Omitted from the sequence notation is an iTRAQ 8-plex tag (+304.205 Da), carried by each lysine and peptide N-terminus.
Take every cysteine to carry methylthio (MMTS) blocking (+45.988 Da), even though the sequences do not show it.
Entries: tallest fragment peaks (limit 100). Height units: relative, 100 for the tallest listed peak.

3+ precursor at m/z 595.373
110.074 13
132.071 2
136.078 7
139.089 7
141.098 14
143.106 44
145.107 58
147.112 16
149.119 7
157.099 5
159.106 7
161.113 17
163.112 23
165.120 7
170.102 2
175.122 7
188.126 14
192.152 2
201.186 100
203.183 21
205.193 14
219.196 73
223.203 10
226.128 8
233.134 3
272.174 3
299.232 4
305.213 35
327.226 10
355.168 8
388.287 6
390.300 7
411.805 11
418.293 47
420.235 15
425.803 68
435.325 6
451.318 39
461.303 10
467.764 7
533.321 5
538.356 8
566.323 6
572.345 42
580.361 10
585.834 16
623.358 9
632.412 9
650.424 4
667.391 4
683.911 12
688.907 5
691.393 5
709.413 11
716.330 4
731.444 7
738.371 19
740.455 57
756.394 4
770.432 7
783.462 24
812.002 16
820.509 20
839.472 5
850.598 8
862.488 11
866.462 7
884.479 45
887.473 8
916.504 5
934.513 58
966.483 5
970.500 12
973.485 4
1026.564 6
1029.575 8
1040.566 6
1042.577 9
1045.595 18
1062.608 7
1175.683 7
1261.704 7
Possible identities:
1. LKPQEEK, probability 95%
PTMs: only the fixed ones | Chemical formula: C59[13C]21H138N19[15N]3O22 | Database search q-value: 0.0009 | Observed mass: 1783.097 Da
Peaks accounted for: {"451.318": "y1", "580.361": "y2", "934.513": "y5", "467.764": "y5++", "683.911": "y6++", "418.293": "b1", "850.598": "b2", "425.803": "b2++", "538.356": "b4++", "691.393": "y3-H2O", "916.504": "y5-H2O", "390.300": "a1", "305.213": "whole tag"}

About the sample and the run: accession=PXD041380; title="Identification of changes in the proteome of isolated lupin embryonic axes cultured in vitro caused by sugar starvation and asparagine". Organisms in this study: Lupinus albus and Lupinus mutabilis. Experimental condition: material: embryonic axes; time: 96 h in vitro culture; medium: Heller medium. Proteolytic enzyme: trypsin. Mass spectrometer: Q Exactive.